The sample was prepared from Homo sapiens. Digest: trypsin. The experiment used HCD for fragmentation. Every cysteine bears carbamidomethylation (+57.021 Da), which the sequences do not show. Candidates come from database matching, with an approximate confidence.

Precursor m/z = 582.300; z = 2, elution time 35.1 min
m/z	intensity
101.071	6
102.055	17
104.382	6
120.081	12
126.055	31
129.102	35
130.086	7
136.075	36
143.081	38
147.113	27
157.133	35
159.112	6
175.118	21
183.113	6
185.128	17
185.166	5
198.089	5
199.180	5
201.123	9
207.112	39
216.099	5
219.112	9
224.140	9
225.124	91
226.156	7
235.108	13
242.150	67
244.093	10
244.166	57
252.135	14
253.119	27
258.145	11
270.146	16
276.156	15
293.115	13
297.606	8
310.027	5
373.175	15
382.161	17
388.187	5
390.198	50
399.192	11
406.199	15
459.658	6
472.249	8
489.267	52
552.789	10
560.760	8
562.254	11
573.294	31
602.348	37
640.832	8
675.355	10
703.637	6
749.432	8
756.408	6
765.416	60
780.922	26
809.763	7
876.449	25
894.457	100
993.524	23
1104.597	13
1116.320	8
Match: (ac)-QVEYLVNEK (prob. 0.99)
PTMs: acetylation on the N-terminus
Calculated mass: 1162.5870 Da
Intensity explained: 60%
Species: Homo sapiens
Order not fixed by the main ion series: none
Labelled peaks: y1 147.11 | y2 276.16 | y3 390.20 | y4 489.27 | y5 602.35 | y6 765.42 | y7 894.46 | y8 993.52 | b2 270.15 | b3 399.19 | b4 562.25 | y1-H2O 129.10 | y1-NH3 130.09 | y2-H2O 258.15 | y3-NH3 373.18 | y7-H2O 876.45 | b2-H2O 252.14 | b2-NH3 253.12 | b3-NH3 382.16 | a1 143.08 | a2 242.15 | prec-H2O^2 573.29 | internal NE-CO 216.10 | internal NE 244.09 | internal EY 293.12 | internal EYL-H2O 388.19 | internal EYL 406.20 | immonium Q 101.07 | immonium E 102.06 | immonium Y 136.08